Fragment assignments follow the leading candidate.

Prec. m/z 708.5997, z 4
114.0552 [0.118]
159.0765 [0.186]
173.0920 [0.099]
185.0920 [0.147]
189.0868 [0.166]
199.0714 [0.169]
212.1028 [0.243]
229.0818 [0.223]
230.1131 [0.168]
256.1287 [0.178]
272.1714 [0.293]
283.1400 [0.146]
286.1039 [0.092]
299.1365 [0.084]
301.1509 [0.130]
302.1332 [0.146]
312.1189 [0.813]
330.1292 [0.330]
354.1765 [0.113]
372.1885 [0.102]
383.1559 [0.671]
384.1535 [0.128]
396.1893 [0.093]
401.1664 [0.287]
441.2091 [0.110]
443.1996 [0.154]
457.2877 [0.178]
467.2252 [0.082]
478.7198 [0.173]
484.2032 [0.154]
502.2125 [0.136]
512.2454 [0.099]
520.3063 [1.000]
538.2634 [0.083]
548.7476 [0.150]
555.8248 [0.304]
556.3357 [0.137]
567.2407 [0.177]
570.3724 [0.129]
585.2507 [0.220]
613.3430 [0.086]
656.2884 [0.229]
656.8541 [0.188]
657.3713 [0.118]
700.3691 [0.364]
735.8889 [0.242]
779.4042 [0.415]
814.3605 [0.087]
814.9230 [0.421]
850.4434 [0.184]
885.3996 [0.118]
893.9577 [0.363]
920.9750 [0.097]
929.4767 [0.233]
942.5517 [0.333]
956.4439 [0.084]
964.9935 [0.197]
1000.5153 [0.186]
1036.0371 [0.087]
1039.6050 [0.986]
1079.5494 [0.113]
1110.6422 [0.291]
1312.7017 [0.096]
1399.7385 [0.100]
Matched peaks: 520.3063 (y9^2), 1039.6050 (y9), 312.1189 (b3-H2O), 383.1559 (b4-H2O), 814.9230 (y16^2), 779.4042 (y15^2), 700.3691 (y13^2), 893.9577 (y18^2), 942.5517 (y8), 330.1292 (b3), 555.8248 (y10^2), 272.1714 (y2), 1110.6422 (y10), 401.1664 (b4), 212.1028 (ASA-H2O internal), 735.8889 (y14^2), 929.4767 (y19^2), 656.2884 (b7-H2O), 229.0818 (b2), 585.2507 (b6-H2O), 964.9935 (y20^2), 656.8541 (y12^2), 159.0765 (AS internal), 1000.5153 (y21^2), 850.4434 (y17^2), 457.2877 (y4), 230.1131 (ASA internal), 484.2032 (b5-H2O), 302.1332 (a3), 502.2125 (b5), 301.1509 (ASAA internal), 570.3724 (y5), 114.0552 (b1), 885.3996 (b10-H2O), 1079.5494 (y23^2), 1399.7385 (y13), 173.0920 (TA internal), 1312.7017 (y12), 1036.0371 (y22^2), 814.3605 (b9-H2O), 613.3430 (y11^2)
Rank 1: (+42.01)-ADTATTASAAAASAASASSDAPPFQLGKPR (confidence 99%)
Modified residues: acetylation on the N-terminus
Formula: C119H191N35O45
Matched intensity: 79%
Protein match: Sideroflexin-5 (SFXN5, Q8TD22)
Organism: Homo sapiens

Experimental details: The material is from Homo sapiens. Proteolysis: trypsin. How were the ions fragmented? By HCD.